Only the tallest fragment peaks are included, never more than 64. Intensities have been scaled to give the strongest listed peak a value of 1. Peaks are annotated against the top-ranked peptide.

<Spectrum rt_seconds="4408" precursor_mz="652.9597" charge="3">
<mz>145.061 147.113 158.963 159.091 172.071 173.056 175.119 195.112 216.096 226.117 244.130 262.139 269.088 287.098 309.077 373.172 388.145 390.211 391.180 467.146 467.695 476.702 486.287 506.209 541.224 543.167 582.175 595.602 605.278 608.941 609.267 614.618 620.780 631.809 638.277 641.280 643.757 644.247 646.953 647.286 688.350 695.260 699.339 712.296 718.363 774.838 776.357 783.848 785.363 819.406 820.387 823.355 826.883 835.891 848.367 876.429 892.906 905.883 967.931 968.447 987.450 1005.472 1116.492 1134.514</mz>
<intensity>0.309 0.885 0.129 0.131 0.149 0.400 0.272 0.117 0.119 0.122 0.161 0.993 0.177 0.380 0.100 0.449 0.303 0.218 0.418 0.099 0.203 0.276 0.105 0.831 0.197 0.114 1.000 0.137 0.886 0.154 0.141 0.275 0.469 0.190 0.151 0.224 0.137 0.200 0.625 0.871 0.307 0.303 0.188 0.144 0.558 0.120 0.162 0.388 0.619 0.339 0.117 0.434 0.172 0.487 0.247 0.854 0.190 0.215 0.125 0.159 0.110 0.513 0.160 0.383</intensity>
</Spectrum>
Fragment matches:
147.113 → y1 +K
262.139 → y2 +D
391.180 → y3 +E
506.209 → y4 +D
605.278 → y5 +V
718.363 → y6 +L
819.406 → y7 +T
876.429 → y8 +G
1005.472 → y9 +E
1134.514 → y10 +E
631.809 → y11++ +K
688.350 → y12++ +I
785.363 → y14++ +GD[+21.9819]
835.891 → y15++ +T
892.906 → y16++ +N
614.618 → y17+++ +G
173.056 → b2 +DG
287.098 → b3 +N
388.145 → b4 +T
582.175 → b6 +GD[+21.9819]
695.260 → b7 +I
823.355 → b8 +K
476.702 → b9++ +E
541.224 → b10++ +E
783.848 → b15++
848.367 → b16++ +E
905.883 → b17++ +D
244.130 → y2-H2O
373.172 → y3-H2O
776.357 → y14-H2O++
826.883 → y15-H2O++
269.088 → b3-H2O
467.695 → b9-H2O++
774.838 → b15-H2O++
145.061 → a2
646.953 → prec-H2O+++
647.286 → prec-NH3+++
172.071 → int(GN)
216.096 → int(NT)
Assignment: DGNTGDIKEEGTLVDEDK, carrying a sodium ion in place of a proton (+21.982 Da) at an undetermined site, probability 0.90
Neutral mass: 1955.857 Da

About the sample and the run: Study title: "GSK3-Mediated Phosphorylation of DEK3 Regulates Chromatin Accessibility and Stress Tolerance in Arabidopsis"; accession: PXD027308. The material is from Arabidopsis thaliana. Conditions of this sample: material: seedling nuclei; time: 10 days old; genotype: DEK3-GFP wild type; treatment: GFP immunoprecipitation; extract: anti-GFP pull-down of cross-linked nuclear extract. Proteins were digested with trypsin. Mass spectrometer: Q Exactive. Fragmentation method: HCD.